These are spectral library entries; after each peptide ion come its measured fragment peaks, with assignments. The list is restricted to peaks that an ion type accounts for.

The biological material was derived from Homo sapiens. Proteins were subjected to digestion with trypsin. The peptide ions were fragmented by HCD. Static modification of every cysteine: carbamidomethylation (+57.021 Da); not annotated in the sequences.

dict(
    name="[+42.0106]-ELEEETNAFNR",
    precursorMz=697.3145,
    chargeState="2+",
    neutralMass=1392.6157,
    ions=[
    (102.055,551,"imm(E)"),
    (120.081,999,"imm(F)"),
    (144.065,65,"a1"),
    (172.060,286,"b1"),
    (175.119,604,"y1"),
    (215.138,471,"int. LE-CO"),
    (216.098,75,"int. TN"),
    (231.096,101,"int. ET"),
    (241.081,291,"int. EE-H2O"),
    (243.132,823,"int. LE"),
    (259.092,363,"int. EE"),
    (272.134,71,"y2-NH3"),
    (285.145,449,"b2"),
    (289.160,348,"y2"),
    (372.176,281,"int. LEE"),
    (414.187,116,"b3"),
    (436.228,317,"y3"),
    (507.265,220,"y4"),
    (621.307,372,"y5"),
    (722.354,555,"y6"),
    (851.395,579,"y7"),
    (962.421,80,"y8-H2O"),
    (963.407,114,"y8-NH3"),
    (980.446,760,"y8")
]
)
P(correct): 0.99

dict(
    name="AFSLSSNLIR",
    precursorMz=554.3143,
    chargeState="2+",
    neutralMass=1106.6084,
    ions=[
    (86.097,419,"imm(L/I)"),
    (87.056,31,"imm(N)"),
    (120.081,819,"imm(F)"),
    (173.129,201,"int. SL-CO"),
    (175.119,150,"y1"),
    (191.118,883,"a2"),
    (201.123,82,"int. SL"),
    (207.114,18,"int. FS-CO"),
    (219.113,325,"b2"),
    (235.107,55,"int. FS"),
    (288.133,269,"b3-H2O"),
    (288.203,56,"y2"),
    (306.145,217,"b3"),
    (401.219,17,"b4-H2O"),
    (401.285,36,"y3"),
    (402.196,16,"int. LSSN"),
    (436.253,137,"y8-H2O²⁺"),
    (515.334,90,"y4"),
    (602.365,263,"y5"),
    (671.383,19,"y6-H2O"),
    (672.371,17,"y6-NH3"),
    (689.394,999,"y6"),
    (802.478,304,"y7"),
    (871.497,36,"y8-H2O"),
    (889.510,805,"y8")
]
)
P(correct): 0.99

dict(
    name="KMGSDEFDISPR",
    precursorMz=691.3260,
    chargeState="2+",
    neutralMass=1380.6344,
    ions=[
    (101.108,70,"a1"),
    (102.055,25,"imm(E)"),
    (104.053,86,"imm(M)"),
    (120.081,168,"imm(F)"),
    (175.120,112,"y1"),
    (189.069,29,"int. MG"),
    (217.083,84,"int. DE-CO"),
    (243.115,27,"b2-NH3"),
    (245.077,61,"int. DE"),
    (255.144,121,"y2-NH3"),
    (260.143,90,"b2"),
    (272.172,82,"y2"),
    (277.117,51,"int. EF"),
    (359.203,155,"y3"),
    (472.287,647,"y4"),
    (502.199,24,"b5-NH3"),
    (519.223,91,"b5"),
    (587.315,92,"y5"),
    (682.319,142,"prec-H2O²⁺"),
    (734.385,146,"y6"),
    (863.425,270,"y7"),
    (910.358,216,"b8"),
    (978.449,126,"y8"),
    (1065.482,148,"y9"),
    (1104.507,33,"y10-H2O"),
    (1110.472,26,"b10"),
    (1122.508,999,"y10"),
    (1253.547,644,"y11")
]
)
P(correct): 0.99